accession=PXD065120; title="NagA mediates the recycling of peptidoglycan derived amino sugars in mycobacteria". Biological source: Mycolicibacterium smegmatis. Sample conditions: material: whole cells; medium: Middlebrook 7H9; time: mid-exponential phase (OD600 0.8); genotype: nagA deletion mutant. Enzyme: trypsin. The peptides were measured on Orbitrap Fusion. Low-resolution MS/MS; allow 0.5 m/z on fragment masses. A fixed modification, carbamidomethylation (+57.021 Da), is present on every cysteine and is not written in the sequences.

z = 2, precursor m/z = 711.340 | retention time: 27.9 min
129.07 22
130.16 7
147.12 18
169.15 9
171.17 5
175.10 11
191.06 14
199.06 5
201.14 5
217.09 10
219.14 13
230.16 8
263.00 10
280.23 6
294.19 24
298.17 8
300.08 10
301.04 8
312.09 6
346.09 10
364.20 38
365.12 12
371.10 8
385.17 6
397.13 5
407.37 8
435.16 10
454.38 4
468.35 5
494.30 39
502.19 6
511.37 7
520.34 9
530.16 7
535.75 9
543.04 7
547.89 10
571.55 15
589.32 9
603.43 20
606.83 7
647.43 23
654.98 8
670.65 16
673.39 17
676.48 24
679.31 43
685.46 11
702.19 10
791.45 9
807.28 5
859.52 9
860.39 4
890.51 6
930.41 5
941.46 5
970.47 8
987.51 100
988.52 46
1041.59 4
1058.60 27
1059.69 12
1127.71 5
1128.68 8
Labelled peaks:
147.12: y(1) +K
294.19: y(2) +F
520.34: y(4) +PE
676.48: y(5) +R
791.45: y(6) +D
890.51: y(7) +V
987.51: y(8) +P
494.30: y(8)++
1058.60: y(9) +A
603.43: y(10)++ +M[+15.9949]
217.09: b(2) +TD
364.20: b(3) +M[+15.9949]
435.16: b(4) +A
129.07: y(1)-H2O
502.19: y(4)-H2O
970.47: y(8)-NH3
1041.59: y(9)-NH3
199.06: b(2)-H2O
346.09: b(3)-H2O
702.19: precursor-H2O++
365.12: b(3) isotope
988.52: y(8) isotope
1059.69: y(9) isotope
Top candidate: TDM[+15.9949]APVDRPEFK (confident, 99%)
Modified residues: oxidation on M3
Elemental formula: C61H96N16O21S
Intensity explained: 55%
Bonds covered: 9 of 11
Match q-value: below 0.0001
Precursor neutral mass: 1420.665 Da
Residues whose order the peaks leave open: T1-D2, P9-E10